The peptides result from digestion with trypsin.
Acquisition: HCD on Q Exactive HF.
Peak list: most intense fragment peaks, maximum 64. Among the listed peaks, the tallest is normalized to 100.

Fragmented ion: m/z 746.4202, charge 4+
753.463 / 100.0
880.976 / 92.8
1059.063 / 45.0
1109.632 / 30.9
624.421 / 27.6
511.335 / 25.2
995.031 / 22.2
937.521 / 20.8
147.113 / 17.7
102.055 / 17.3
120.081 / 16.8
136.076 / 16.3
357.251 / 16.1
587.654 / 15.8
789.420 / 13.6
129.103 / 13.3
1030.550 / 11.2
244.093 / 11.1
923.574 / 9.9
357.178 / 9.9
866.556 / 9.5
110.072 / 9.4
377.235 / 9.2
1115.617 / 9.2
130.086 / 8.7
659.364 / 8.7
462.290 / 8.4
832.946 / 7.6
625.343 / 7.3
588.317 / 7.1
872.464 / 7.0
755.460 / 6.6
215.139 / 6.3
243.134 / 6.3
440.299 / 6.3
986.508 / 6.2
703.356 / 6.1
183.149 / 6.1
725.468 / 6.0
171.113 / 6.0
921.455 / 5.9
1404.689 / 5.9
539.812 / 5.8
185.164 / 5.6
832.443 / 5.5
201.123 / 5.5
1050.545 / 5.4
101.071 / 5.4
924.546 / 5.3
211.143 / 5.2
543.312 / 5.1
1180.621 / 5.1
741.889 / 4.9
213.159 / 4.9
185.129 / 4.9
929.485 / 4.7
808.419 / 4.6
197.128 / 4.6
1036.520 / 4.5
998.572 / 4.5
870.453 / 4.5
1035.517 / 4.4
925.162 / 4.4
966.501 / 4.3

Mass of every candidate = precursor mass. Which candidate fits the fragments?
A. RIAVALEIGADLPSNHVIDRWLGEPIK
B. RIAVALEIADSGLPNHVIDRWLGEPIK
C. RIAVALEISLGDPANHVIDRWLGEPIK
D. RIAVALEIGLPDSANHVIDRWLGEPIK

A, i.e. RIAVALEIGADLPSNHVIDRWLGEPIK.

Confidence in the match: 99%
Assignments: 102.055 = immonium E, 110.072 = immonium H, 129.103 = y1-H2O, 130.086 = y1-NH3, 147.113 = y1, 171.113 = AV internal, 183.149 = LP-CO internal, 185.129 = IA internal, 185.164 = VI-CO internal, 211.143 = LP internal, 213.159 = VI internal, 215.139 = LE-CO internal, 243.134 = LE internal, 244.093 = GAD internal, 357.178 = IGAD internal, 357.251 = y3, 377.235 = b7^2, 440.299 = b4, 462.290 = b9^2, 511.335 = b5, 543.312 = y5, 587.654 = y15^3, 624.421 = b6, 625.343 = y16^3, 725.468 = a7, 753.463 = b7, 832.443 = y14^2, 832.946 = y14^2+i, 866.556 = b8, 872.464 = y15-NH3^2, 880.976 = y15^2, 923.574 = b9, 937.521 = y16^2, 986.508 = y17-NH3^2, 995.031 = y17^2, 998.572 = y8, 1030.550 = y18^2, 1050.545 = y19-NH3^2, 1059.063 = y19^2, 1109.632 = b11, 1115.617 = y20^2